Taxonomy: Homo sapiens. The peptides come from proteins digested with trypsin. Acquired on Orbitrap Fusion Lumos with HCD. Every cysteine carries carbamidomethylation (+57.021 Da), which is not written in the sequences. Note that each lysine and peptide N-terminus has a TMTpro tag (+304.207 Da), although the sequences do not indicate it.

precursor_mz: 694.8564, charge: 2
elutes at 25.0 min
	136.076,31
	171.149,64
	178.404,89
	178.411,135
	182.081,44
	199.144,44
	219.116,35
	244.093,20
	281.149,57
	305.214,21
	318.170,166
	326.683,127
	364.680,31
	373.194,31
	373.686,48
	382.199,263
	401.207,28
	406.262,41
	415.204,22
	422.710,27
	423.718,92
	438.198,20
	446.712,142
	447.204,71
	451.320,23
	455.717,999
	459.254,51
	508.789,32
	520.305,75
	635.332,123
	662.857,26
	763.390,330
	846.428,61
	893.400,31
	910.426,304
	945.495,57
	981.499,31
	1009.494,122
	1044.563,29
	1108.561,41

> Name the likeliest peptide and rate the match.
TNDQM(+15.99)VVVY (0.99)

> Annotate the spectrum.
182.081: y1
281.149: y2
406.262: b1
520.305: b2
635.332: b3
763.390: b4
910.426: b5
1009.494: b6
1108.561: b7
846.428: b5-CH4SO
893.400: b5-NH3
945.495: b6-CH4SO
1044.563: b7-CH4SO
981.499: a6
662.857: prec-CH4SO 2+
136.076: Y immonium
305.214: tag ion

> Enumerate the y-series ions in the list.
y1 and y2.

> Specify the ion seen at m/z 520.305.
The peak at m/z 520.305 is assigned to b2, which represents the first 2 residues (TN), charge 1+.

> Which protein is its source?
26S proteasome non-ATPase regulatory subunit 7 (PSMD7, P51665), residues 253 to 261.

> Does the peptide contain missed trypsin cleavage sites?
Missed cleavages: none.